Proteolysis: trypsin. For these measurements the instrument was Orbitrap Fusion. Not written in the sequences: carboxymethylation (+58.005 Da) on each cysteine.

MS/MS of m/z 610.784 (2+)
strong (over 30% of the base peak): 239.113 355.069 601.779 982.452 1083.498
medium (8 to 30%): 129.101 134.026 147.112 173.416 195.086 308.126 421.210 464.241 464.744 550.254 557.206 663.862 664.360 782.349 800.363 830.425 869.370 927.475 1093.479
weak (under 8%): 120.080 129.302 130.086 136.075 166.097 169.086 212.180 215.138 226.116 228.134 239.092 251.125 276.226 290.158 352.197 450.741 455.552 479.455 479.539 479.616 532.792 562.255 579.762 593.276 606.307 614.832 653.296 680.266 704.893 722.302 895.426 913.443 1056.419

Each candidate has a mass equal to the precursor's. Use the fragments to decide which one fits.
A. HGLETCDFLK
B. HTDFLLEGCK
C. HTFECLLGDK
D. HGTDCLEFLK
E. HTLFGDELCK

The peptide is HTLFGDELCK (E). Matches (b and y ions) = 3 for A, 6 for B, 4 for C, 3 for D and 12 for E.

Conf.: secure
Labelled peaks:
147.112  y(1)
308.126  y(2)
421.210  y(3)
550.254  y(4)
722.302  y(6)
869.370  y(7)
982.452  y(8)
1083.498  y(9)
239.113  b(2)
352.197  b(3)
800.363  b(7)
913.443  b(8)
129.101  y(1)-H2O
130.086  y(1)-NH3
653.296  b(6)-H2O
782.349  b(7)-H2O
895.426  b(8)-H2O
601.779  p-H2O^2
215.138  int. TL
120.080  imm(F)